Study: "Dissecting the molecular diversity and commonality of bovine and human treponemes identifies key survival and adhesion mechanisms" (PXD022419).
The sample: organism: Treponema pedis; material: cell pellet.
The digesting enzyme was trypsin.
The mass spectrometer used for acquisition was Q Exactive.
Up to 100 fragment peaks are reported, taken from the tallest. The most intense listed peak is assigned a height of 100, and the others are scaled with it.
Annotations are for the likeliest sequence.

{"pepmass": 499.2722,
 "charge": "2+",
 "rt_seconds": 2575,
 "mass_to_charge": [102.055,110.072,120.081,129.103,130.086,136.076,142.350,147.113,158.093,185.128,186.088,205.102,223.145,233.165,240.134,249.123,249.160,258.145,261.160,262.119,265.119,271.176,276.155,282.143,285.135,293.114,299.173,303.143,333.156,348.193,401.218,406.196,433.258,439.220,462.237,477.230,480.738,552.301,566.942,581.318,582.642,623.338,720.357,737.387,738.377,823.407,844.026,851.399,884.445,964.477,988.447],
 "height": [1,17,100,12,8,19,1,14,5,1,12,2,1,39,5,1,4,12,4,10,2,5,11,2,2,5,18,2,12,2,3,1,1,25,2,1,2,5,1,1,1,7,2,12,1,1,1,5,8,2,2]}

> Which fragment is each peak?
102.06 -> imm(E), 120.08 -> imm(F), 129.10 -> y1-H2O, 130.09 -> y1-NH3, 136.08 -> imm(Y), 147.11 -> y1, 158.09 -> int NA-CO, 185.13 -> int AL, 186.09 -> int NA, 233.17 -> a2, 258.15 -> y2-H2O, 261.16 -> b2, 262.12 -> int FN, 265.12 -> int YE-CO, 276.16 -> y2, 293.11 -> int YE, 299.17 -> int NAL, 333.16 -> int FNA, 348.19 -> int ALY, 406.20 -> int LYE, 439.22 -> y3, 462.24 -> int NALY, 477.23 -> int ALYE, 552.30 -> y4, 623.34 -> y5, 720.36 -> y6-NH3, 737.39 -> y6, 884.45 -> y7

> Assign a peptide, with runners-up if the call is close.
1) LFNALYEK (prob. 99%)

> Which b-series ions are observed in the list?
b2.

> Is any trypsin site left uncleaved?
No missed cleavages.